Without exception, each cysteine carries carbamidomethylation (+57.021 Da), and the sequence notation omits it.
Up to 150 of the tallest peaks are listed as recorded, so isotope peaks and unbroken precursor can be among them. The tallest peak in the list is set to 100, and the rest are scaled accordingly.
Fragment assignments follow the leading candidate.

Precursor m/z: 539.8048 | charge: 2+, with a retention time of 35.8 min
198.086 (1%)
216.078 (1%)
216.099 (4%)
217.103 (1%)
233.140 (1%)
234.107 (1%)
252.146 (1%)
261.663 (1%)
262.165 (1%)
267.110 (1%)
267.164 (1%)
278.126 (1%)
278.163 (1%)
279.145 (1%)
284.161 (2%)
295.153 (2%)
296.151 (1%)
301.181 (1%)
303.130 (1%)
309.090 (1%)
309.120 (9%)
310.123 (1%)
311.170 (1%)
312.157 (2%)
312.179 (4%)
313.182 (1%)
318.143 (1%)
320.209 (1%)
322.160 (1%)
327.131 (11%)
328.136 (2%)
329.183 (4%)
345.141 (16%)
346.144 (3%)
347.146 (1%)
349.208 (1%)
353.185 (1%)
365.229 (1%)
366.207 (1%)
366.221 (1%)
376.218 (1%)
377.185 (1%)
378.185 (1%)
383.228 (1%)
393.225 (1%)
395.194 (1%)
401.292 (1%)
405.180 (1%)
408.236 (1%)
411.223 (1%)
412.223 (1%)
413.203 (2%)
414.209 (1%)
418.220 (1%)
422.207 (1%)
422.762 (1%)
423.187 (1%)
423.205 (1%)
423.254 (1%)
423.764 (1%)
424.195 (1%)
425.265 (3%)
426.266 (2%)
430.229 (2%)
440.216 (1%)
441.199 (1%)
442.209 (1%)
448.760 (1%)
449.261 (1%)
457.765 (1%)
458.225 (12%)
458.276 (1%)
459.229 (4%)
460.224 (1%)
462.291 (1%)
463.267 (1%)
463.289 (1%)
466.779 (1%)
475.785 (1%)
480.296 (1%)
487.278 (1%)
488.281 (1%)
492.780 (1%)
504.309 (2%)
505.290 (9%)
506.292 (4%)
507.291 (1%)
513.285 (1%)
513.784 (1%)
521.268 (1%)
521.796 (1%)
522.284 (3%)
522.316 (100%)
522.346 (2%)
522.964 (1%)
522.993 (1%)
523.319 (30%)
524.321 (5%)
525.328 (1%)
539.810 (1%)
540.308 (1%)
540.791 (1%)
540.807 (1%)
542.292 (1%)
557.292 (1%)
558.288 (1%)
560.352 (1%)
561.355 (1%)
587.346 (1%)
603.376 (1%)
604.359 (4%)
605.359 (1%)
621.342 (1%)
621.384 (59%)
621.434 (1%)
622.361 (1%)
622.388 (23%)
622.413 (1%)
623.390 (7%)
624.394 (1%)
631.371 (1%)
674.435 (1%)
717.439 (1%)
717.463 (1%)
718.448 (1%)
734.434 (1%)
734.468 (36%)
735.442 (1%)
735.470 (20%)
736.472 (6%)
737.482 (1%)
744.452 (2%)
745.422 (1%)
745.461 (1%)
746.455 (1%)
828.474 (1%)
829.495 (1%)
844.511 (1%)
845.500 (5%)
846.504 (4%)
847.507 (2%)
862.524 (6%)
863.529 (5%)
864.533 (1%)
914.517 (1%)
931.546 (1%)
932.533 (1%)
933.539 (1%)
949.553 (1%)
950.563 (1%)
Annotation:
* 312.179 = y2+
* 425.265 = y3+
* 522.316 = y4+
* 261.663 = y4++
* 621.384 = y5+
* 734.468 = y6+
* 862.524 = y7+
* 949.553 = y8+
* 345.141 = b3+
* 458.225 = b4+
* 557.292 = b5+
* 295.153 = y2-NH3+
* 408.236 = y3-NH3+
* 504.309 = y4-H2O+
* 505.290 = y4-NH3+
* 604.359 = y5-NH3+
* 717.439 = y6-NH3+
* 845.500 = y7-NH3+
* 423.254 = y7-NH3++
* 931.546 = y8-H2O+
* 932.533 = y8-NH3+
* 327.131 = b3-H2O+
* 440.216 = b4-H2O+
* 441.199 = b4-NH3+
* 430.229 = a4+
* 198.086 = int(SQ-H2O)
* 216.099 = int(SQ)
* 311.170 = int(SQI-H2O)
* 329.183 = int(SQI)
* 217.103 = int(SQ) isotope
* 313.182 = y2+ isotope
* 328.136 = b3-H2O+ isotope
* 346.144 = b3+ isotope
* 347.146 = b3+ 2nd isotope
* 426.266 = y3+ isotope
* 459.229 = b4+ isotope
* 506.292 = y4-NH3+ isotope
* 507.291 = y4-NH3+ 2nd isotope
* 605.359 = y5-NH3+ isotope
* 622.388 = y5+ isotope
* 623.390 = y5+ 2nd isotope
* 624.394 = y5+ 3rd isotope
* 735.470 = y6+ isotope
* 736.472 = y6+ 2nd isotope
* 737.482 = y6+ 3rd isotope
* 846.504 = y7-NH3+ isotope
* 847.507 = y7-NH3+ 2nd isotope
* 863.529 = y7+ isotope
* 864.533 = y7+ 2nd isotope
* 933.539 = y8-NH3+ isotope
Assignment: [+42.0106]-SSQIVPIHR
Conf.: 0.99
Modified residues: acetylation on the N-terminus | Precursor mass error: +1.8 ppm | Cleavages seen: 7 of 8 | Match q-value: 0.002 | Neutral mass: 1077.595 Da | Order not fixed by the main ion series: H8-R9

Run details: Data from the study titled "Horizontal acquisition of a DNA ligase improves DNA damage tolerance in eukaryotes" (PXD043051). organism=Adineta vaga. For digestion, trypsin was used. What were the spectra measured on? timsTOF Pro.